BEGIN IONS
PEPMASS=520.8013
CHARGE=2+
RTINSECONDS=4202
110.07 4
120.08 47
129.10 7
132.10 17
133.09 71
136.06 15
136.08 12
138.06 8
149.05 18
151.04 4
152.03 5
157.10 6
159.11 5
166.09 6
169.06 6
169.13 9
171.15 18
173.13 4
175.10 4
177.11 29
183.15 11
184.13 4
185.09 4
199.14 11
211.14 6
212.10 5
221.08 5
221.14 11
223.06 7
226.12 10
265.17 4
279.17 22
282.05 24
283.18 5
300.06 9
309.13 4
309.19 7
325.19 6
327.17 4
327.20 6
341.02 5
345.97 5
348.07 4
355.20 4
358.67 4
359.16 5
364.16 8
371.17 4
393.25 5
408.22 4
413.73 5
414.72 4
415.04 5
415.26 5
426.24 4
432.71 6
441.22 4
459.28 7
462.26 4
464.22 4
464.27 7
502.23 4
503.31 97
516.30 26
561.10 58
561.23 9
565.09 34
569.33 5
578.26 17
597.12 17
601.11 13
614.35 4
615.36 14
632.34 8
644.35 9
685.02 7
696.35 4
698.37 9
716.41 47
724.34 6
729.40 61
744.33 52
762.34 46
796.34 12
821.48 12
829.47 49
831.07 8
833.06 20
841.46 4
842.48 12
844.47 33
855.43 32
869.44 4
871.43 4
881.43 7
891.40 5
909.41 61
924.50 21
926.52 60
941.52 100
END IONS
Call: VPQTVPMRL [99%]
Share of listed intensity explained: 19%; Bonds covered: 6 of 8; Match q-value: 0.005; From protein: Transcriptional coactivator YAP1 (YAP1, P46937); Precursor neutral mass: 1039.588 Da; Order taken from the database: P6-R8
Annotation:
* 132.10 = y1
* 516.30 = y4
* 615.36 = y5
* 716.41 = y6
* 844.47 = y7
* 941.52 = y8
* 325.19 = b3
* 426.24 = b4
* 413.73 = y7-H2O++
* 924.50 = y8-NH3
* 462.26 = y8-H2O++
* 408.22 = b4-H2O
* 169.13 = a2

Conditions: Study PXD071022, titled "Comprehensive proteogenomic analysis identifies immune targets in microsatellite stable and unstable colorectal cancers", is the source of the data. The material is from Homo sapiens. Sample details: material: primary tumor tissue (colon); clinical group: gastrointestinal stromal tumor; extract: HLA class I peptides (W6/32 immunoprecipitation). Data were acquired on peptides that had not been treated with a protease. Instrument of acquisition: Orbitrap Ascend.